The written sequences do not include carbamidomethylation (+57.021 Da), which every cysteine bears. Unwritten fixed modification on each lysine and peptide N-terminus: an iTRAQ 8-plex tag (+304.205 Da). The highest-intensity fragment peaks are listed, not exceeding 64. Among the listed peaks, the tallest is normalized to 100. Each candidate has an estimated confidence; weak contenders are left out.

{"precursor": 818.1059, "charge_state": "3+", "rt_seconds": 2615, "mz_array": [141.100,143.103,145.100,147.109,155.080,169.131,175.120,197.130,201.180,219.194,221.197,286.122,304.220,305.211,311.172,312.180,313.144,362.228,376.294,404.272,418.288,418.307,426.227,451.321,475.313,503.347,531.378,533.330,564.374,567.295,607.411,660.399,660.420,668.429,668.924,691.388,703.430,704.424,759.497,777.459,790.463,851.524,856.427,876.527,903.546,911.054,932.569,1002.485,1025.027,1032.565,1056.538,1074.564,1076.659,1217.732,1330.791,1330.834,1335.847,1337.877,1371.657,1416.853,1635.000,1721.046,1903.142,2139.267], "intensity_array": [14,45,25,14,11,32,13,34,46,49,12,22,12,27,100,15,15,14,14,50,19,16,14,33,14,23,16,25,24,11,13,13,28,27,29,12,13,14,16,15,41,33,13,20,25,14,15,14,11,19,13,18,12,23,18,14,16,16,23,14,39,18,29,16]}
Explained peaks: y1 +R (175.120); y6 (856.427); y11 (1371.657); y17 2+ (1025.027); b6-NH3 2+ (475.313); a1 (376.294)
Candidates, best first:
- VVPIRPDLSDAEYEELFR (confidence 90%)
Elemental formula: C104[13C]7H174N27[15N]O34
Monoisotopic mass: 2451.2952 Da
Mass error: +0.3 ppm
Share of listed intensity explained: 6%
Bond coverage: 4 of 17
From protein: Gamma-glutamyl hydrolase (Ggh, Q9Z0L8)
Position in protein: 70-87
Species: Mus musculus
Precursor neutral mass: 2451.296 Da
Order not shown by the fragments: V2-D7, L8-E12, Y13-F17

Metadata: Sample organism: Mus musculus. Sample conditions: material: cultured fibroblast cells; time: 24 h treatment; medium: DMEM with 10% fetal bovine serum; mixed in run: normal NIH-3T3 and Ras-transformed NIH-3T3 cells treated with vehicle (DMSO), geldanamycin, PU-H71 or pochoxime A. Protein digestion was performed with trypsin. Tandem mass spectra were obtained on TripleTOF 5600.